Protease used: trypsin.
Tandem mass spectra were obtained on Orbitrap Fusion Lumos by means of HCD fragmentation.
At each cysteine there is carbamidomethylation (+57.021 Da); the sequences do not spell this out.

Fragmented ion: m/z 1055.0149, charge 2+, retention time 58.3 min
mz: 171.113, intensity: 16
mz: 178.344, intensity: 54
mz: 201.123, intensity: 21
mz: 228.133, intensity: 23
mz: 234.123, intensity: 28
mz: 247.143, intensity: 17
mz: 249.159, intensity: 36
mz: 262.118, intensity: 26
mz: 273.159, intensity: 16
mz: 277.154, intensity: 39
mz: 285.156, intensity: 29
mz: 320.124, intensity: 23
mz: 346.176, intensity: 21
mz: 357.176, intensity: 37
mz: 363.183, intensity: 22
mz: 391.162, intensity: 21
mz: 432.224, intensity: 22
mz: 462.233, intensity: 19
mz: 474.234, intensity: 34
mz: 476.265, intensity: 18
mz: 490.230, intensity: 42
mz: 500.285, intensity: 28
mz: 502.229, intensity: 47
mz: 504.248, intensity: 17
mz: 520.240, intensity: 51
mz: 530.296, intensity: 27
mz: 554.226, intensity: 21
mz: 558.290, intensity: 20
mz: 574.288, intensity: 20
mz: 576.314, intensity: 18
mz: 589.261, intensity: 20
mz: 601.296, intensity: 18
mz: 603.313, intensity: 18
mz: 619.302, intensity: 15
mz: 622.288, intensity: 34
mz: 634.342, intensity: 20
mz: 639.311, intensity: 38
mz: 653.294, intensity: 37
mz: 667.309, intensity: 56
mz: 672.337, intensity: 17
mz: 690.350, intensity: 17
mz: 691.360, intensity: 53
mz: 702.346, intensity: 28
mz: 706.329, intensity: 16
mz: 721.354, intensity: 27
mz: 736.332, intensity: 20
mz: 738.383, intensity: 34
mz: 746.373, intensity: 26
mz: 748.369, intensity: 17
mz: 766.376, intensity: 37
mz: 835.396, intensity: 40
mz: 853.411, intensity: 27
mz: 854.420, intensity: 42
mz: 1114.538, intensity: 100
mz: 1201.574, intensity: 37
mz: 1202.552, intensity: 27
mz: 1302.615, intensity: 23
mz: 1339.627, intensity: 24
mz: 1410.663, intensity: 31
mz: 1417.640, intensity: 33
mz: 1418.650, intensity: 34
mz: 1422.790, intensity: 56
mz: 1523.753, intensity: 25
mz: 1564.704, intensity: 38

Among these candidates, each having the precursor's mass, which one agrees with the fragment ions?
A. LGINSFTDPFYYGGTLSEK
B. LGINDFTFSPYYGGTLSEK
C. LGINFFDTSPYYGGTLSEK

Pick C, LGINFFDTSPYYGGTLSEK.

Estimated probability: 99%
Marked peaks: y3 at 363.18, y4 at 476.27, y6 at 634.34, y7 at 691.36, y8 at 854.42, y10 at 1114.54, y11 at 1201.57, y11^2 at 601.30, y12 at 1302.62, y13 at 1417.64, y14 at 1564.70, b2 at 171.11, b12 at 1418.65, int GIN at 285.16, int GINF at 432.22